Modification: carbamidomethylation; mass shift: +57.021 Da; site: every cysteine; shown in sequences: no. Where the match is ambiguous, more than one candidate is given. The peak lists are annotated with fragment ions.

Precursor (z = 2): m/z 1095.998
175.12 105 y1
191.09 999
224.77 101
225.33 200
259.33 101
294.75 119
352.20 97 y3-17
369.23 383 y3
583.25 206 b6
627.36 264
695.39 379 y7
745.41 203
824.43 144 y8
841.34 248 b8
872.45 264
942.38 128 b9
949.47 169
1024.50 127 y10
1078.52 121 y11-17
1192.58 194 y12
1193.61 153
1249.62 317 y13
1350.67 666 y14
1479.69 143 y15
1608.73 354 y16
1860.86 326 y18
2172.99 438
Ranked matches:
1. TATGHDEETGPAAEEPASAPPR, 99%
Modifications: none
Molecular formula: C90H139N27O37
Calculated monoisotopic mass: 2189.9825 Da
Backbone bonds with an ion: 11 of 21
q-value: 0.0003
Organism: Streptomyces rimosus
Order not shown by the fragments: T1-G4, H5-D6, P11-A12, A13-E14, P16-A19

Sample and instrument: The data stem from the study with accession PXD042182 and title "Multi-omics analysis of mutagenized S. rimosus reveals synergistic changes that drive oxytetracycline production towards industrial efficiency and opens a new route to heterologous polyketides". Taxon: Streptomyces rimosus subsp. rimosus. Sample details: material: cells. The protease used was trypsin. Note that the instrument was Q Exactive HF. Where isotope peaks gave a fragment's charge, it was converted to its singly charged m/z.